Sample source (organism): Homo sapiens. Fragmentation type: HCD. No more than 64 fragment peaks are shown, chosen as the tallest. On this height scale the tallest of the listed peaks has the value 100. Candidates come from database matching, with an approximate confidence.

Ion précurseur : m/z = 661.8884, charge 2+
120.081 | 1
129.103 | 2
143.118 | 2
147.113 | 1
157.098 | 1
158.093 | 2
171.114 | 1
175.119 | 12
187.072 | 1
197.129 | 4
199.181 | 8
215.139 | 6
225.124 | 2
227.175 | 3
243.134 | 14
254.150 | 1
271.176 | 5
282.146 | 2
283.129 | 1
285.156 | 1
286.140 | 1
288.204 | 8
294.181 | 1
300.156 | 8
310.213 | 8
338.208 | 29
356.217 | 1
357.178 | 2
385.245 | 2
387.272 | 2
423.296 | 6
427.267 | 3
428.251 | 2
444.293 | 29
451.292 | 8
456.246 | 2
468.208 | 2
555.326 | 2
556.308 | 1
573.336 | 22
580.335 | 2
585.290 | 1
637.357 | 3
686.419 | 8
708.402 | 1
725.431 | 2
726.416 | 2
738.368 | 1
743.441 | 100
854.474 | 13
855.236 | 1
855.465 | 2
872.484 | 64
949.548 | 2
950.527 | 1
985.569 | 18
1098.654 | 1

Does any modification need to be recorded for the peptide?
Yes. What should be reported: cyclisation to pyroglutamate on the N-terminus.

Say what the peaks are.
mz,ion
175.119,y1 +R
288.204,y2 +L
387.272,y3 +V
444.293,y4 +G
573.336,y5 +E
686.419,y6 +L
743.441,y7 +G
872.484,y8 +E
985.569,y9 +L
1098.654,y10 +L
225.124,b2 +[-17.0265]-QL
338.208,b3 +L
451.292,b4 +L
580.335,b5 +E
637.357,b6 +G
158.093,y1-NH3
271.176,y2-NH3
427.267,y4-NH3
555.326,y5-H2O
556.308,y5-NH3
725.431,y7-H2O
726.416,y7-NH3
854.474,y8-H2O
855.465,y8-NH3
197.129,a2
310.213,a3
423.296,a4
129.103,int. GV-CO
143.118,int. GL-CO
157.098,int. GV
171.114,int. GL
187.072,int. EG
199.181,int. LL-CO
215.139,int. LE-CO
227.175,int. LL
243.134,int. LE
282.146,int. LEG-H2O
286.140,int. EGV
300.156,int. LEG
356.217,int. LLE
357.178,int. GLEG

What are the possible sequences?
[-17.0265]-QLLLEGLEGVLR (99%)

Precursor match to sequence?
The deviation from the calculated m/z of 661.8876 is +1.3 ppm.